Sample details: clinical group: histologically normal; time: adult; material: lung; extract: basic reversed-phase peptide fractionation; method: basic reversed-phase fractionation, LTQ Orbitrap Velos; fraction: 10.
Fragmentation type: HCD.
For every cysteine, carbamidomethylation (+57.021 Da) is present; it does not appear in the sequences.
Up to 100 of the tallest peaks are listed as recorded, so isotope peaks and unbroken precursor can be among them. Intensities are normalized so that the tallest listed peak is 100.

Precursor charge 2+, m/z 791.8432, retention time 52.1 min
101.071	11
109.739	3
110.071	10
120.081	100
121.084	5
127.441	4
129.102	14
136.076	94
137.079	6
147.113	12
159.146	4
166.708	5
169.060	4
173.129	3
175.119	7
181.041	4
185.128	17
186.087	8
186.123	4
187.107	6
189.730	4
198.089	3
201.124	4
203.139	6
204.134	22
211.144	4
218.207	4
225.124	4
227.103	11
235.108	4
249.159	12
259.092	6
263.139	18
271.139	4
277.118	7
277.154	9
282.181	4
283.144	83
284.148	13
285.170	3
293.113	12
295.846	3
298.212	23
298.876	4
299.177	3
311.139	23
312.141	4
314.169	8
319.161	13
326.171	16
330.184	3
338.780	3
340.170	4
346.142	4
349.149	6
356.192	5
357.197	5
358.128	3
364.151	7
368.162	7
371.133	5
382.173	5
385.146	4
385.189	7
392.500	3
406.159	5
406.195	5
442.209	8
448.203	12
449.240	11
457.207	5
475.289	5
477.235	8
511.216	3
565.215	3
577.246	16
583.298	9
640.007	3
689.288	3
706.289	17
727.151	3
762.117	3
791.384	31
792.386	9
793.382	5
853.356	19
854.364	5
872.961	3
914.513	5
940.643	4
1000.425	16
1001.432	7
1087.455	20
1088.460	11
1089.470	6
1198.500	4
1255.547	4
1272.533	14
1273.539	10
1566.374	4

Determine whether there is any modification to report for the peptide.
No, nothing to report.

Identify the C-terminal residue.
K, that is, lysine.

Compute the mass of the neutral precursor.
1581.672 Da, which is the difference m/z − 1.00728 multiplied by 2.

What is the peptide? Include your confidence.
FYGQSFFEEEDGK (0.99)

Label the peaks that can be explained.
imm. Q at 101.071, imm. F at 120.081, imm. F isotope at 121.084, y1-H2O at 129.102, imm. Y at 136.076, imm. Y isotope at 137.079, y1 at 147.113, int. GQ at 186.087, y2-H2O at 186.123, y2-NH3 at 187.107, y2 at 204.134, int. SF at 235.108, int. EE at 259.092, int. FE at 277.118, a2 at 283.144, a2 isotope at 284.148, b2 at 311.139, b2 isotope at 312.141, y3 at 319.161, int. YGQ at 349.149, b3 at 368.162, int. SFF at 382.173, int. FEE at 406.159, y4 at 448.203, int. SFFE at 511.216, y5 at 577.246, y6 at 706.289, y7 at 853.356, y7 isotope at 854.364, y8 at 1000.425, y8 isotope at 1001.432, y9 at 1087.455, y9 isotope at 1088.460, y9 2nd isotope at 1089.470, y11 at 1272.533, y11 isotope at 1273.539

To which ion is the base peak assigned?
m/z 120.081 is identified as imm. F, representing the immonium ion of phenylalanine.

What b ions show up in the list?
b2 and b3.